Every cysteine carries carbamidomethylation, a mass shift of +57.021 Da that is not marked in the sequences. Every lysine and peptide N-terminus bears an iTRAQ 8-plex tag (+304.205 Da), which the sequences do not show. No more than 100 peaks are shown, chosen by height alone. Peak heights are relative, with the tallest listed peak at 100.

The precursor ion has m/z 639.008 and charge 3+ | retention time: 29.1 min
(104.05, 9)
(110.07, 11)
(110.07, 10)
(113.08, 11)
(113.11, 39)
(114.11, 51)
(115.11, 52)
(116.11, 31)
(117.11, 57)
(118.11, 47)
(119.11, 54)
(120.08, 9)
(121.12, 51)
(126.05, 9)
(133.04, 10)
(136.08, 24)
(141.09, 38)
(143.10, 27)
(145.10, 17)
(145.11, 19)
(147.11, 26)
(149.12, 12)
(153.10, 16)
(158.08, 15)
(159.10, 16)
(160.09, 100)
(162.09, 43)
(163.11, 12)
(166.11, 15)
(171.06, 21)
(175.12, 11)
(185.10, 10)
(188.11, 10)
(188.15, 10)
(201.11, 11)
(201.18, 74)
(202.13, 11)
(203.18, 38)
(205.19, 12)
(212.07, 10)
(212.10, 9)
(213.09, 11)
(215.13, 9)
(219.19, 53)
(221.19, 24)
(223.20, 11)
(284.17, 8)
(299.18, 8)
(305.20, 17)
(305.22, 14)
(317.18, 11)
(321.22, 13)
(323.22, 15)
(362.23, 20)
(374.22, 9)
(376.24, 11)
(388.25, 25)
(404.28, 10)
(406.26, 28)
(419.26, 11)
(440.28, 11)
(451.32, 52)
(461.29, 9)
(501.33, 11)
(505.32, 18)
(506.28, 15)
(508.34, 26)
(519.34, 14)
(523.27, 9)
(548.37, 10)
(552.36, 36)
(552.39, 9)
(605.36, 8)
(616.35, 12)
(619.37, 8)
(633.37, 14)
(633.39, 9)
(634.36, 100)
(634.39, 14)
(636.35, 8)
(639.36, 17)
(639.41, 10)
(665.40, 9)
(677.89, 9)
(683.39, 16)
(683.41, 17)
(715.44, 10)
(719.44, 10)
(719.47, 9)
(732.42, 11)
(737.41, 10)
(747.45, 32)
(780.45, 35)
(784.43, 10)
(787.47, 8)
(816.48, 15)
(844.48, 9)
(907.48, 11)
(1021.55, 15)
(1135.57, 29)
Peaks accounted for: y1 +K at 451.32; y2 +T at 552.36; y3 +M at 683.41; y4 +P at 780.45; b1 +T at 406.26; b2 +I at 519.34; b3 +D at 634.36; b4 +L at 747.45; b5 +C at 907.48; b6 +N at 1021.55; b7 +N at 1135.57; y3-H2O at 665.40; b2-H2O at 501.33; b3-H2O at 616.35; imm M at 104.05; imm C(cam) at 133.04; reporter at 113.11; reporter at 114.11; reporter at 115.11; reporter at 116.11; reporter at 117.11; reporter at 118.11; reporter at 119.11; reporter at 121.12
Ranked matches:
1) TIDLCNNPMTK - 0.99
Mods: only the fixed ones
Molecular formula: C67[13C]14H139N21[15N]2O25S2
Calculated mass: 1914.0164 Da
Bonds covered: 10 of 10
Protein: UDP-glucose:glycoprotein glucosyltransferase 1 (Uggt1, Q6P5E4)
Protein's organism: Mus musculus
Order not fixed by the main ion series: none

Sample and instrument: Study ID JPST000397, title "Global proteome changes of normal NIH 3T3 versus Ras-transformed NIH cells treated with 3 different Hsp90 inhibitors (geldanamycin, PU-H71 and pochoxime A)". The sample was prepared from Mus musculus. Experimental condition: material: cultured fibroblast cells; time: 24 h treatment; medium: DMEM with 10% fetal bovine serum; mixed in run: normal NIH-3T3 and Ras-transformed NIH-3T3 cells treated with vehicle (DMSO), geldanamycin, PU-H71 or pochoxime A. The digestion used trypsin. Instrument | TripleTOF 5600.